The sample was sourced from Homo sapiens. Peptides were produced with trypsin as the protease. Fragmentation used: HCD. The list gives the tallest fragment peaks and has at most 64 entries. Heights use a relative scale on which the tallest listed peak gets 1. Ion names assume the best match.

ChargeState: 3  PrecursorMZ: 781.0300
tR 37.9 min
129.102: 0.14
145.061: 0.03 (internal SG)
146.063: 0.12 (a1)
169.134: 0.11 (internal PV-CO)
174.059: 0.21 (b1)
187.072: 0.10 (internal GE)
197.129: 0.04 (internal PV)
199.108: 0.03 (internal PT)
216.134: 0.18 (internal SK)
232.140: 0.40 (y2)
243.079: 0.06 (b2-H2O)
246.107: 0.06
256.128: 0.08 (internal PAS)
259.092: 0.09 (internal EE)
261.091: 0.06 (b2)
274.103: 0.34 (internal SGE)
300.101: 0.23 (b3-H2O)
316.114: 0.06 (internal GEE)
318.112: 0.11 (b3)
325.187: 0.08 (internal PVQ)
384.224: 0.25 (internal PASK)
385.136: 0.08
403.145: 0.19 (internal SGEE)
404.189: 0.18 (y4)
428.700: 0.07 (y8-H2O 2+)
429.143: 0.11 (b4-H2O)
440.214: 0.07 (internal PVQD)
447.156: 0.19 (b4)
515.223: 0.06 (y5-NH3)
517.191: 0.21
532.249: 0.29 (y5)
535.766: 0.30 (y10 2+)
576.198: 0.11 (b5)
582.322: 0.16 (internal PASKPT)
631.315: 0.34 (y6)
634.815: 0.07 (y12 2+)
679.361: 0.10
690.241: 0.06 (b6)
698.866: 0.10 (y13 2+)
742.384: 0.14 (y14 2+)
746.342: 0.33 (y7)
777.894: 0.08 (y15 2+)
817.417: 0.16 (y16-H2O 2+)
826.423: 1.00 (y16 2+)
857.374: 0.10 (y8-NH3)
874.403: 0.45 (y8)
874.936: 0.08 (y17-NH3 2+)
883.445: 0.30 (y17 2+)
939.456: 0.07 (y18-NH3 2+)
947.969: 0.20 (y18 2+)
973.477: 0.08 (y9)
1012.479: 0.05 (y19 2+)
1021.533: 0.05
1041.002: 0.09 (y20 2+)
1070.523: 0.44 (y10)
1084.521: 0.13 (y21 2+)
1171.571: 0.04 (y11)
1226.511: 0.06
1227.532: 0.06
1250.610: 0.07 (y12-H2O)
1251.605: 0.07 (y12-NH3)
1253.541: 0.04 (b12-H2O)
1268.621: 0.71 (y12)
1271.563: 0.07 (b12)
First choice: [Acetyl]-MSGEENPASKPTPVQDVQGDGR (99%)
PTMs: acetylation on the N-terminus
Chemical formula: C95H153N29O38S
Mass error: +1.3 ppm
Cleavages seen: 19 of 21
Source protein: Platelet-activating factor acetylhydrolase IB subunit alpha1 (PAFAH1B3, Q15102)
Position in protein: 1-22
Organism: Homo sapiens
Residues whose order the peaks leave open: G19-D20, G21-R22